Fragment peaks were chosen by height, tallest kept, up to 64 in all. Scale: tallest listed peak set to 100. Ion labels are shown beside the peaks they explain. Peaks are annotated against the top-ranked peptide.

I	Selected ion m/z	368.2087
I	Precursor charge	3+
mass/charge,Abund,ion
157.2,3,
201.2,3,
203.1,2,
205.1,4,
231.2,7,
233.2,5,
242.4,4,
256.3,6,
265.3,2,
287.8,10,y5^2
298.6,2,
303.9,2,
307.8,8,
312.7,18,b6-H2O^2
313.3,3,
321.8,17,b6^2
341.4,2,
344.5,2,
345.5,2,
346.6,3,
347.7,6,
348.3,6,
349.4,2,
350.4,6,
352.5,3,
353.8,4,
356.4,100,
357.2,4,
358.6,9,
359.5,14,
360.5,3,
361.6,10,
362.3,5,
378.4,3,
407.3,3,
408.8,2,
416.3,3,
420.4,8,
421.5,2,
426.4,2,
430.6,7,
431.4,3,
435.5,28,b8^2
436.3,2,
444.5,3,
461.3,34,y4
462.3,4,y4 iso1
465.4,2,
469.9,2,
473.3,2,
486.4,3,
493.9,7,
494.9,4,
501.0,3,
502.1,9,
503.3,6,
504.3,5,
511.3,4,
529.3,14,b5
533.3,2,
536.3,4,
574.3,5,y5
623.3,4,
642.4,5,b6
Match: DKPSTLINSK
Match confidence: firm
Monoisotopic mass: 1101.6030 Da; Precursor mass error: +1.2 ppm; Intensity explained: 29%; Cleavages seen: 3 of 9; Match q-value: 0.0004; Order taken from the database: D1-T5, I7-N8, S9-K10

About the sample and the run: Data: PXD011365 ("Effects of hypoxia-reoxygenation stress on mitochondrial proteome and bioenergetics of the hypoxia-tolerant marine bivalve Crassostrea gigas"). Taxon: Magallana gigas. Recorded for this sample: material: gill mitochondria; extract: phosphoprotein-enriched mitochondrial proteins. The protease here was trypsin. The fragment scans are low resolution (about ±0.5 m/z).